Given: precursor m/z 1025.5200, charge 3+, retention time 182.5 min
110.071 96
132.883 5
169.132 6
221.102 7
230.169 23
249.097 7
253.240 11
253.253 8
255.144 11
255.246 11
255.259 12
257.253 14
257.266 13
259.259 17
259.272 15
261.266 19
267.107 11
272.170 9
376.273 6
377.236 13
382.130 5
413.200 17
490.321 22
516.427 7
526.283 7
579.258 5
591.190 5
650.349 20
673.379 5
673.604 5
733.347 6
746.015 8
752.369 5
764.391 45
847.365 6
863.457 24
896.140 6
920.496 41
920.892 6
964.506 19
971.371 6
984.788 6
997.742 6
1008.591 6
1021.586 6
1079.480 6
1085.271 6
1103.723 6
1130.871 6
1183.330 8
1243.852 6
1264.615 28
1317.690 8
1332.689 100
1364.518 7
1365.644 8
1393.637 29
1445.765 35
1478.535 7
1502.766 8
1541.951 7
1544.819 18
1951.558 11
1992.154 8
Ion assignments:
y2	272.170
y8	920.496
y12	1332.689
y13	1445.765
b1	377.236
b2	490.321
b3	650.349
b4	764.391
b5	863.457
b6	964.506
b9	1264.615
y2-NH3	255.144
internal EH-H2O	249.097
internal EH	267.107
internal DEH	382.130
internal PVTD	413.200
internal PVTDL	526.283
Imm-H	110.071
tag ion	230.169
Ranked matches: {"(tmt)-FLC(cam)NVTQGDEHVIPVTDLSFLGMPR": "high"}
Mods: a TMT 6/10/11-plex tag on the N-terminus and carbamidomethylation on C3
Elemental formula: C134[13C]4H217N34[15N]O40S2
Calculated monoisotopic mass: 3073.5568 Da
Share of listed intensity explained: 58%
Backbone bonds with an ion: 11 of 24
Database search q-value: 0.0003
Organism: Mytilus galloprovincialis
Measured neutral mass: 3073.538 Da
Stretches of unproven order: Q7-D9, E10-V12, P14-D17, L18-M23, P24-R25

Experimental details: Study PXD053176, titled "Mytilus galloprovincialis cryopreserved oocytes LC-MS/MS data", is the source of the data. The material is from Mytilus galloprovincialis. Sample details: material: oocytes; multiplexed conditions: seawater control, DMSO 1.5 M, ethylene glycol 1.5 M, each cryoprotectant with flash freezing or monitored slow freezing; fraction: 7. Proteins were cut into peptides with trypsin. Which instrument? LTQ Orbitrap Elite.